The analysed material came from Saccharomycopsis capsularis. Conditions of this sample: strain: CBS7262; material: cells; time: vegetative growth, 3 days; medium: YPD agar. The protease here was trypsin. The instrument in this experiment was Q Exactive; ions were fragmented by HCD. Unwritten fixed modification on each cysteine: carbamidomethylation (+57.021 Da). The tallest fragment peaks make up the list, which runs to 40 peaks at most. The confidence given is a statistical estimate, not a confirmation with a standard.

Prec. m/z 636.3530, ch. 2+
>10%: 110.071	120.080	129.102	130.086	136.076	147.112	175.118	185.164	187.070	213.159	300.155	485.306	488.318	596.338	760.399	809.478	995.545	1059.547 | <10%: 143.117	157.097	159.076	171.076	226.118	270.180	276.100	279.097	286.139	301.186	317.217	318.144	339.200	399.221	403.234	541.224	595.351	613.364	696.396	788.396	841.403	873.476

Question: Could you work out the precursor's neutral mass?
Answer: (m/z − 1.00728) × 2 = 1270.691 Da.

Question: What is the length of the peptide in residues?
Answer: Residue count: 12.

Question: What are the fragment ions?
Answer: 147.112 -> y1 | 317.217 -> y3 | 485.306 -> y5 | 613.364 -> y6 | 760.399 -> y7 | 873.476 -> y8 | 1059.547 -> y10 | 213.159 -> b2 | 270.180 -> b3 | 399.221 -> b4 | 129.102 -> y1-H2O | 130.086 -> y1-NH3 | 596.338 -> y6-NH3 | 696.396 -> y7-CH4SO | 809.478 -> y8-CH4SO | 995.545 -> y10-CH4SO | 185.164 -> a2 | 157.097 -> internal VG | 159.076 -> internal GE-CO | 187.070 -> internal GE | 226.118 -> internal QP | 276.100 -> internal M(ox)Q | 286.139 -> internal VGE | 300.155 -> internal GEL | 339.200 -> internal PAGL

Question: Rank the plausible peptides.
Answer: IVGELM(ox)QPAGLK
Estimated confidence: 99%

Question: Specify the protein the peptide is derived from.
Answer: Squalene monooxygenase (DASC09_031670, A0AAV5QMT2, Saccharomycopsis crataegensis), residues 49 to 60.

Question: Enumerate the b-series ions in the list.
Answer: b2, b3 and b4.

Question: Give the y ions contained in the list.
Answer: y1, y3, y5, y6, y7, y8 and y10.

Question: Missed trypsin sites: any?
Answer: Zero.